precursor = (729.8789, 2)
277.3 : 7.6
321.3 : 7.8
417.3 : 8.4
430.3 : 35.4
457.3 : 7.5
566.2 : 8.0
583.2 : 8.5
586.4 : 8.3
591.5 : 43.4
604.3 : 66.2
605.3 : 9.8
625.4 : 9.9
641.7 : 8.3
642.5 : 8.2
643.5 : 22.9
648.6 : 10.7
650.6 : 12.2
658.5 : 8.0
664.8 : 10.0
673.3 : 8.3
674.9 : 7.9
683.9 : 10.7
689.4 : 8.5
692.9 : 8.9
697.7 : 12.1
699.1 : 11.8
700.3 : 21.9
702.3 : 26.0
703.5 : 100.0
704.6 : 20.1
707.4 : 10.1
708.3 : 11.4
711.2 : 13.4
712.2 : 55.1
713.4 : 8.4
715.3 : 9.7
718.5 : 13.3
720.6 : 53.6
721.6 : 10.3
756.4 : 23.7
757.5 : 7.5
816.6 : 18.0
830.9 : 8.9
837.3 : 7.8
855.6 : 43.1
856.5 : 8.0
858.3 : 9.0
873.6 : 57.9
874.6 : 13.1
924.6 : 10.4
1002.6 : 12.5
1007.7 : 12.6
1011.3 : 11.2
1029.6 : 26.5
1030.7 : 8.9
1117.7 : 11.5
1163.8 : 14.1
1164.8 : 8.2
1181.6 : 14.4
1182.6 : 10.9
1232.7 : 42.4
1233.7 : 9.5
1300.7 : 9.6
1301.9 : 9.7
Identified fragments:
- 430.3: y4
- 604.3: y5
- 703.5: y6
- 816.6: y7
- 873.6: y8
- 1002.6: y9
- 1117.7: y10
- 1232.7: y11
- 457.3: b4
- 643.5: b6
- 756.4: b7
- 855.6: b8
- 1029.6: b9
- 625.4: b6-H2O
- 586.4: b5 or y5-H2O
- 720.6: parent-H2O++
- 605.3: y5 M+1
- 704.6: y6 M+1
- 757.5: b7 M+1
- 874.6: y8 M+1
- 1030.7: b9 M+1
- 1233.7: y11 M+1
Peptide candidates:
- IIDDEGIVC(+71.04)PVSK, 90%
Mods: propionamide on C9
Formula: C63H107N15O22S
Theoretical neutral mass: 1457.7436 Da
Mass error: -0.2 ppm
Intensity explained: 54%
Bond coverage: 8 of 12
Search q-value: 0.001
Residues the ladder does not order: P10-K13

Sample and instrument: Organism(s): Staphylococcus aureus. Recorded for this sample: genotype: wild type; treatment: albumin bait; extract: albumin pull-down. Protease used: trypsin. Spectra from LTQ Orbitrap Elite, fragmentation method CID. Low-resolution MS/MS; allow 0.5 m/z on fragment masses.